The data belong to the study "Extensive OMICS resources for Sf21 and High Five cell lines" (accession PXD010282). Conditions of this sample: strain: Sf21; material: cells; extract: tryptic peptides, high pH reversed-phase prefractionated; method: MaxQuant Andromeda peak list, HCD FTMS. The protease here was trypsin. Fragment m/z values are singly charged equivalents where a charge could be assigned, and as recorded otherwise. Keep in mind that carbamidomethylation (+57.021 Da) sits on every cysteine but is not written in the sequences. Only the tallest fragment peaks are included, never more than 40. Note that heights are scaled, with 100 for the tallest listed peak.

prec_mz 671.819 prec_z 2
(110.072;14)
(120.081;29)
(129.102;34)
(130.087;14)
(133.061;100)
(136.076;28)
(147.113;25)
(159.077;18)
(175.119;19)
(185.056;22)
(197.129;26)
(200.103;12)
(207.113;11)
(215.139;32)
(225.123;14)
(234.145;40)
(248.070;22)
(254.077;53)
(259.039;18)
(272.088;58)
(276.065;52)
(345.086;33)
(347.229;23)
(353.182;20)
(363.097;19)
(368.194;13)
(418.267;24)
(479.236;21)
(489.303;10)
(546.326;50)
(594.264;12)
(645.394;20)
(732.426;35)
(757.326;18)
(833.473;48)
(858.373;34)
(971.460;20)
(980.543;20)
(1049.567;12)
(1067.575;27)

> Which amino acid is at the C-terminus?
Lysine, K.

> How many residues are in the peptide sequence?
The peptide is 13 residues long.

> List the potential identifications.
1. DCSFTSVGAALSK [confident, 99%]

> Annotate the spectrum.
y1	147.113
y2	234.145
y3	347.229
y4	418.267
y5	489.303
y6	546.326
y7	645.394
y8	732.426
y9	833.473
y10	980.543
y11	1067.575
b2	276.065
b3	363.097
y1-H2O	129.102
y1-NH3	130.087
y11-H2O	1049.567
b3-H2O	345.086
a2	248.070
internal-GAA	200.103
imm F	120.081

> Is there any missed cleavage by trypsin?
It has none.